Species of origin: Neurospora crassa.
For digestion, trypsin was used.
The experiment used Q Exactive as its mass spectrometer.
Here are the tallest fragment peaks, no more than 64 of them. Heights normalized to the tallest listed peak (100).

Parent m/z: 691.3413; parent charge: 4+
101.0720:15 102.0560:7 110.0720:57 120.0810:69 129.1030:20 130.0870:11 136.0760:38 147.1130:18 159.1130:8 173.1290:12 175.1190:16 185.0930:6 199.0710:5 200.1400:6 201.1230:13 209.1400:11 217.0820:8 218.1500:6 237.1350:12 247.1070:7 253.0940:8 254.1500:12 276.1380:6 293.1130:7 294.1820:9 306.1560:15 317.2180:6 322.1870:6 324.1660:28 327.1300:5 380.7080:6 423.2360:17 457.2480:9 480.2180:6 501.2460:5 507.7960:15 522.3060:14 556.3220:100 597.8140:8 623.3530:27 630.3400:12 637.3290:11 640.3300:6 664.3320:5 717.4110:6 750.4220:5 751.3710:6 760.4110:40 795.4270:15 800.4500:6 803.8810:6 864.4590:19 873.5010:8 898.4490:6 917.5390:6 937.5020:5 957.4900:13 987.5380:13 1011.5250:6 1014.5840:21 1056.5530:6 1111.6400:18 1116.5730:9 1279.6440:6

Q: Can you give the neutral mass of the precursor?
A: 2761.336 Da; that is (m/z − 1.00728) times 4.

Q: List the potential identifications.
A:
1) ISIAHDLNFQQSEYENIHTVTFR - 0.99

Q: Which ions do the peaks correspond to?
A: 175.1190 -> y1 +R, 322.1870 -> y2 +F, 423.2360 -> y3 +T, 623.3530 -> y5 +TV, 760.4110 -> y6 +H, 380.7080 -> y6²⁺, 873.5010 -> y7 +I, 987.5380 -> y8 +N, 1116.5730 -> y9 +E, 1279.6440 -> y10 +Y, 640.3300 -> y10²⁺, 201.1230 -> b2 +IS, 522.3060 -> b5 +IAH, 637.3290 -> b6 +D, 750.4220 -> b7 +L, 864.4590 -> b8 +N, 1011.5250 -> b9 +F, 803.8810 -> y13-NH3²⁺, 173.1290 -> a2, 199.0710 -> int(SE-H2O), 217.0820 -> int(SE), 253.0940 -> int(HD), 293.1130 -> int(EY), 480.2180 -> int(HDLN), 101.0720 -> Imm-Q, 102.0560 -> Imm-E, 110.0720 -> Imm-H, 120.0810 -> Imm-F, 136.0760 -> Imm-Y